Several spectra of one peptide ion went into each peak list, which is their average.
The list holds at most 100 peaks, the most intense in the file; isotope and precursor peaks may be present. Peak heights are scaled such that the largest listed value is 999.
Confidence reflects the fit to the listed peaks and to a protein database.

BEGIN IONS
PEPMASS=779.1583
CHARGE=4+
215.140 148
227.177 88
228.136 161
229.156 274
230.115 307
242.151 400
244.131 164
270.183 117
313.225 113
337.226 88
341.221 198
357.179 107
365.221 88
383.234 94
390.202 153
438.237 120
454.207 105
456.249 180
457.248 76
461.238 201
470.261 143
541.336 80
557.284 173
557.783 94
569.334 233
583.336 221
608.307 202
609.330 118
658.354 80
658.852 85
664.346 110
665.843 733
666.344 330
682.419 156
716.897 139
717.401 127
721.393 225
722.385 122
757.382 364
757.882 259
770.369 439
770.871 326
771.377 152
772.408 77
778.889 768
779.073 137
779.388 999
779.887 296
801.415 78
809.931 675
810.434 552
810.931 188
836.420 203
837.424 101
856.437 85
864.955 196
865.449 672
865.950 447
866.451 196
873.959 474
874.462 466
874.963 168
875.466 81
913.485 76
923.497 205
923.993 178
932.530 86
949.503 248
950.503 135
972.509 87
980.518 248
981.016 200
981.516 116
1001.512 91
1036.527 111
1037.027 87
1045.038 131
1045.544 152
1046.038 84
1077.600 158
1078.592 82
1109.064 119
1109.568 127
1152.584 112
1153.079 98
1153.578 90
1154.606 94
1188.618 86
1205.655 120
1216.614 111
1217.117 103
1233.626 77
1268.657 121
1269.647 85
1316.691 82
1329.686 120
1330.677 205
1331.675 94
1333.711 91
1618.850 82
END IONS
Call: AGLVDILGASGAENVQGEVQQKLDLFANEK, 99%
Elemental formula: C135H221N37O47
Theoretical neutral mass: 3112.6041 Da
Bond coverage: 22 of 29
Residues whose order the peaks leave open: A1-L3, G8-A9, G11-A12, G17-E18, N28-K30
Matched peaks: 227.177 int IL | 228.136 int VQ | 242.151 b3 | 270.183 int GLV | 313.225 a4 | 341.221 b4 | 357.179 int EVQ | 390.202 y3 | 438.237 b5-H2O | 456.249 b5 | 457.248 b5+i | 461.238 y4 | 541.336 a6 | 569.334 b6 | 608.307 y5 | 658.354 y11-H2O^2 | 658.852 y11-NH3^2 | 682.419 b7 | 716.897 y12^2 | 717.401 y12^2+i | 721.393 y6 | 722.385 y6+i | 772.408 y13-H2O^2 | 801.415 y14-NH3^2 | 809.931 y14^2 | 810.434 y14^2+i | 810.931 y14^2+2i | 836.420 y7 | 837.424 y7+i | 864.955 y15-H2O^2 | 865.449 y15-NH3^2 | 865.950 y15-NH3^2+i | 866.451 y15-NH3^2+2i | 873.959 y15^2 | 874.462 y15^2+i | 874.963 y15^2+2i | 875.466 y15^2+3i | 923.497 y16^2 | 923.993 y16^2+i | 949.503 y8 | 950.503 y8+i | 980.518 y17^2 | 981.016 y17^2+i | 981.516 y17^2+2i | 1036.527 y18-NH3^2 | 1037.027 y18-NH3^2+i | 1045.038 y18^2 | 1045.544 y18^2+i | 1046.038 y18^2+2i | 1077.600 y9 | 1078.592 y9+i | 1109.064 y20^2 | 1109.568 y20^2+i | 1152.584 y21^2 | 1153.079 y21^2+i | 1153.578 y21^2+2i | 1154.606 b13 | 1205.655 y10 | 1216.614 y23^2 | 1217.117 y23^2+i | 1268.657 b14 | 1269.647 b14+i | 1316.691 y11-NH3 | 1333.711 y11 | 1618.850 y14

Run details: Sample: Escherichia coli. Fragmentation was carried out by HCD.